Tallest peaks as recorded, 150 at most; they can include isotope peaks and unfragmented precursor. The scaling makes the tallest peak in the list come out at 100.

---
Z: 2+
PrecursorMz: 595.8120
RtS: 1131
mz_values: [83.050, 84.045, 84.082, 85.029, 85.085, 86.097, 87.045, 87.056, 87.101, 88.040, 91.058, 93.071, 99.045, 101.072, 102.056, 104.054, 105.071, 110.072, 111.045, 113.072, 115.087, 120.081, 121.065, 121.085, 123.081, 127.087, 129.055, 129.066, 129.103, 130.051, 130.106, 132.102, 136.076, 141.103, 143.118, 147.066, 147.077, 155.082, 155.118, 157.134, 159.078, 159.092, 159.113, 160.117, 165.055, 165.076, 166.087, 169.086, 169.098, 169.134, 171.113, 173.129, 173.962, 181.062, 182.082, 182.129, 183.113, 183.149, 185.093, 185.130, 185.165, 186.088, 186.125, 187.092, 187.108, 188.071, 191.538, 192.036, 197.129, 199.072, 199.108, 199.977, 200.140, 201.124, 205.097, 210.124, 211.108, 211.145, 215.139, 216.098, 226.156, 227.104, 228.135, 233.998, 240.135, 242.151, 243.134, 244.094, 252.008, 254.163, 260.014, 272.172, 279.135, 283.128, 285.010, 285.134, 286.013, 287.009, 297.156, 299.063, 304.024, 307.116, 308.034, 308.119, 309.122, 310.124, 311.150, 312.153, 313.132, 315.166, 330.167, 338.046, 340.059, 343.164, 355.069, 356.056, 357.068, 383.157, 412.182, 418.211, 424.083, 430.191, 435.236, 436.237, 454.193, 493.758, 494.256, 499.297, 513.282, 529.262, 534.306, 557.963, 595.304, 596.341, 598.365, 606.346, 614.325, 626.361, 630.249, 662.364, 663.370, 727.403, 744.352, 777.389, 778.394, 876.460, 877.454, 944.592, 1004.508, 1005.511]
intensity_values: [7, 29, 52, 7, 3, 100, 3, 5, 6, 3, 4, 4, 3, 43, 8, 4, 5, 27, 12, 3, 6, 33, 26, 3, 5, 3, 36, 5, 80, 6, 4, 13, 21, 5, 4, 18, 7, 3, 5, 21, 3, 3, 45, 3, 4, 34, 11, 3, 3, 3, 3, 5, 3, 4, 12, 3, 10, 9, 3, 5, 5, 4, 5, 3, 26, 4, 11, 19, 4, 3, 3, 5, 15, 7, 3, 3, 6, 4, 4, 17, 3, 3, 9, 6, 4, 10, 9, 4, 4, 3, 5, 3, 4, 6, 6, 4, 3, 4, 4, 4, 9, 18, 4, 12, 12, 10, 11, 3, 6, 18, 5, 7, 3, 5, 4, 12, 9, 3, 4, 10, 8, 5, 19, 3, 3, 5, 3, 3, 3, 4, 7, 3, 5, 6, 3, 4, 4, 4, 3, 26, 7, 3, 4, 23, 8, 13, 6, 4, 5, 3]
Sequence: SVQVDGAVPRY
Est. probability: 99%
Modifications: none
Monoisotopic mass: 1189.6091 Da
Mass error: +0.3 ppm
Intensity explained: 24%
Bond coverage: 7 of 10
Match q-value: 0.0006
From protein: Putative Thiosulfate sulfurtransferase GlpE (NITMOv2_4164, A0A0K2GI61)
Protein positions: 96-106
Order taken from the database: S1-V2, G6-A7, P9-R10
Identified fragments:
ion	m/z
y1 +Y	182.082
y3 +PR	435.236
y4 +V	534.306
y6 +GA	662.364
y7 +D	777.389
y8 +V	876.460
b2 +SV	187.108
b3 +Q	315.166
b5 +VD	529.262
y3-17	418.211
y9-18^2	493.758
b2-18	169.098
b3-18	297.156
a2	159.113
imm. Q-17	84.045
imm. D	88.040
imm. Q	101.072
imm. Y	136.076
a2 isotope	160.117
y3 isotope	436.237
y9-18^2 isotope	494.256
y6 isotope	663.370
y7 isotope	778.394

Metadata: The material is from Nitrospira moscoviensis. Conditions of this sample: strain: M-1; genome: NZ_CP011801.1; material: cells; medium: NOB mineral salts medium with nitrite; setting: membrane bioreactor, steady state; extract: membrane protein fraction (DDM solubilised). Protease: chymotrypsin. The data come from Q Exactive.